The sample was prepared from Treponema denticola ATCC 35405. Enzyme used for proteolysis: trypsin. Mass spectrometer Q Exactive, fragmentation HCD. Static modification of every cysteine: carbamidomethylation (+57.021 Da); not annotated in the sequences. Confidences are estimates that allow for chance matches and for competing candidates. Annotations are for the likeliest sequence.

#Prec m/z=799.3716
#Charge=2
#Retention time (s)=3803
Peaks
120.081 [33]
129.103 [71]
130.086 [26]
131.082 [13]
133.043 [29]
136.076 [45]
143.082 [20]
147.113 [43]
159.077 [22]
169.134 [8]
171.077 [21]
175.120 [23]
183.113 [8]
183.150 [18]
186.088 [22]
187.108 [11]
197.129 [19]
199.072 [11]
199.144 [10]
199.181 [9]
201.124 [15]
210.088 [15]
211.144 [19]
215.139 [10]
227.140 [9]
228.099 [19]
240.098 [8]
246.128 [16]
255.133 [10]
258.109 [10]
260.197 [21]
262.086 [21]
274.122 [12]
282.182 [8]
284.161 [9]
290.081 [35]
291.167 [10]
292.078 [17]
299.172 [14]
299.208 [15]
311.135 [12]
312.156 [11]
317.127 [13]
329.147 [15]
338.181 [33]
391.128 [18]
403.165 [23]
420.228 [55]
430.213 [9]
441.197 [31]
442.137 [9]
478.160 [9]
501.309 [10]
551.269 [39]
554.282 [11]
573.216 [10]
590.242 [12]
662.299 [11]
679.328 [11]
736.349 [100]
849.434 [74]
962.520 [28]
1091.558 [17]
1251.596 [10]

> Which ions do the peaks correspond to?
| m/z | ion |
|---|---|
| 147.11 | y1 +K |
| 260.20 | y2 +L |
| 420.23 | y3 +C |
| 551.27 | y4 +M |
| 679.33 | y5 +Q |
| 736.35 | y6 +G |
| 849.43 | y7 +I |
| 962.52 | y8 +I |
| 1091.56 | y9 +E |
| 1251.60 | y10 +C |
| 159.08 | b2 +AS |
| 129.10 | y1-H2O |
| 130.09 | y1-NH3 |
| 662.30 | y5-NH3 |
| 228.10 | b3-H2O |
| 329.15 | b4-H2O |
| 131.08 | a2 |
| 299.17 | internal IGQ |
| 317.13 | internal GQM |
| 391.13 | internal TCE |
| 403.17 | internal CEI |
| 430.21 | internal IGQM |
| 478.16 | internal STCE |
| 133.04 | immonium C(cam) |

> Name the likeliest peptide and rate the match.
#1 ASSTCEIIGQMCLK - 99%

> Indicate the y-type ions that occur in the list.
y1, y2, y3, y4, y5, y6, y7, y8, y9 and y10.